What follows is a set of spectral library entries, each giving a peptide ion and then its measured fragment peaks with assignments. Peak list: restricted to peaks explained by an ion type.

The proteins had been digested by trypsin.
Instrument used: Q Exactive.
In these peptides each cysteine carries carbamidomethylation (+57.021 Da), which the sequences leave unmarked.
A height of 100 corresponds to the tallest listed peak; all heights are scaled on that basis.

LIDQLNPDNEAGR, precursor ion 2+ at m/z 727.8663
- 175.12 [6] [y1]
- 199.18 [46] [a2]
- 227.18 [23] [b2]
- 232.14 [4] [y2]
- 244.09 [24] [DQ internal]
- 303.18 [6] [y3]
- 342.20 [10] [b3]
- 357.18 [20] [IDQ internal]
- 379.68 [4] [y7^2+]
- 470.26 [19] [b4]
- 546.27 [18] [y5]
- 555.35 [5] [a5]
- 583.35 [6] [b5]
- 661.29 [6] [y6]
- 758.35 [100] [y7]
- 855.36 [6] [y8-NH3]
- 872.39 [68] [y8]
- 985.47 [29] [y9]
- 1096.51 [5] [y10-NH3]
- 1113.53 [8] [y10]
- 1211.54 [4] [y11-NH3]
- 1228.56 [39] [y11]
Match confidence: almost certain